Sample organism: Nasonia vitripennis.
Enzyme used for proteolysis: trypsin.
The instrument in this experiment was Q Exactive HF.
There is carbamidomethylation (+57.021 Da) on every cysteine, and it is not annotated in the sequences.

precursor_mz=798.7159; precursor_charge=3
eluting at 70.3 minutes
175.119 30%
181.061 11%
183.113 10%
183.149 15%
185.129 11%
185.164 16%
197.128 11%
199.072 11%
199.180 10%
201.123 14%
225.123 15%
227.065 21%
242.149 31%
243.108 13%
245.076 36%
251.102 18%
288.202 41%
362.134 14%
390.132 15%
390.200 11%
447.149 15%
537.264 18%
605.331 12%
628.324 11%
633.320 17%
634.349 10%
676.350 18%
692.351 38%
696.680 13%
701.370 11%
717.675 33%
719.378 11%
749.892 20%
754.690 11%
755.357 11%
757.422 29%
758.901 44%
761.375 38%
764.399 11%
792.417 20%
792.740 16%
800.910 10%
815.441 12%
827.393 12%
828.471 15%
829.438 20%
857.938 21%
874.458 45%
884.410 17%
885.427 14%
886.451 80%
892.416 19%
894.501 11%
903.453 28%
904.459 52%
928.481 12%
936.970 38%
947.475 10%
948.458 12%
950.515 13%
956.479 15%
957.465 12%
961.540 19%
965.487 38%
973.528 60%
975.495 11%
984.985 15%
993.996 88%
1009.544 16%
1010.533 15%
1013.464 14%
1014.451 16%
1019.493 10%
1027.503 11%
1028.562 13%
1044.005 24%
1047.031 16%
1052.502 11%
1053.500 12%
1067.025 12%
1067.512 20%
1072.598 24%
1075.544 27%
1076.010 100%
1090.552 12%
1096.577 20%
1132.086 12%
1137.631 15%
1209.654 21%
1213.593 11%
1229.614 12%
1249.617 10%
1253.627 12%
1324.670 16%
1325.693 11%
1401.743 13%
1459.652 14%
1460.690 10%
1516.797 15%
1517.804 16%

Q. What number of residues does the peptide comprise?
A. The peptide has 22 residues.

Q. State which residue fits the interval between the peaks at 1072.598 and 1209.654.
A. The observed gap, 137.056, agrees with the residue mass of histidine (H), 137.059.

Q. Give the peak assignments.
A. y1 +R 175.119, y5 633.320, y6 +Q 761.375, y7 +I 874.458, y8 +V 973.528, y9 +V 1072.598, y10 +H 1209.654, y10 2+ 605.331, y11 +D 1324.670, y12 2+ +L 719.378, y13 2+ +Y 800.910, y15 2+ +GG 857.938, y16 2+ +G 886.451, y17 2+ +T 936.970, y18 2+ +G 965.487, y19 2+ +G 993.996, b2 +ED 245.076, y18-H2O 2+ 956.479, y19-H2O 2+ 984.985, b2-H2O 227.065, b3-H2O 390.132, b4-H2O 447.149

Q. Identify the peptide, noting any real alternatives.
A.
* EDYGGTGGGYLDHVVIQEELSR (0.99)

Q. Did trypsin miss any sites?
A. Missed cleavages: none.

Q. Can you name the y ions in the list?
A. y1, y5, y6, y7, y8, y9, y10, y11, y12, y13, y15, y16, y17, y18 and y19.